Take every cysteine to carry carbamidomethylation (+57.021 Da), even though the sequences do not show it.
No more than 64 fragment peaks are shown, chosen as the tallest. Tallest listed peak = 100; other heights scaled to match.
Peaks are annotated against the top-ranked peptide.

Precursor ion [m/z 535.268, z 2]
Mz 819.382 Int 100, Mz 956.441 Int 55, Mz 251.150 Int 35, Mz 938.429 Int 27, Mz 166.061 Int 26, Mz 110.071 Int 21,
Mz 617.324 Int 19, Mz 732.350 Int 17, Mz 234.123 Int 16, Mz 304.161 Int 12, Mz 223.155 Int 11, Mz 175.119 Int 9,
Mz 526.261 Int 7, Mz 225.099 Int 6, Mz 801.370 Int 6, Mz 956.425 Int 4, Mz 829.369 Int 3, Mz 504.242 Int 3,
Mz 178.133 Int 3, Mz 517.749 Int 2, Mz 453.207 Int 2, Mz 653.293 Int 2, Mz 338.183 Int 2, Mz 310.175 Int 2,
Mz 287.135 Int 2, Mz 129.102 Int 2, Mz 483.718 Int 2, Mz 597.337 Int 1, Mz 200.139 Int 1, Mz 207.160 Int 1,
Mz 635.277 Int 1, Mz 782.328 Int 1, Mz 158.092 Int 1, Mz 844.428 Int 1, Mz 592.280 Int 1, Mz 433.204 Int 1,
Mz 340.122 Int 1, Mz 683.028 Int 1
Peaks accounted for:
  110.07 immonium H
  158.09 y1-NH3
  175.12 y1
  223.16 a2
  225.10 int HS
  251.15 b2
  287.14 y2-NH3
  304.16 y2
  338.18 b3
  340.12 int HSD
  433.20 y3
  453.21 b4
  504.24 y4
  526.26 precursor-H2O^2
  617.32 y5
  732.35 y6
  801.37 y7-H2O
  819.38 y7
  938.43 y8-H2O
  956.44 y8
Leading candidate: IHSDLAEER, confident, 99%
Formula: C44H72N14O17
Calculated monoisotopic mass: 1068.5200 Da
Matched intensity: 83%
Order not fixed by the main ion series: none

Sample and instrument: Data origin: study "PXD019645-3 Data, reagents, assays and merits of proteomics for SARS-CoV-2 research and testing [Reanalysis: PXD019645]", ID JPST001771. Proteolysis: trypsin. The instrument used was Orbitrap Fusion Lumos.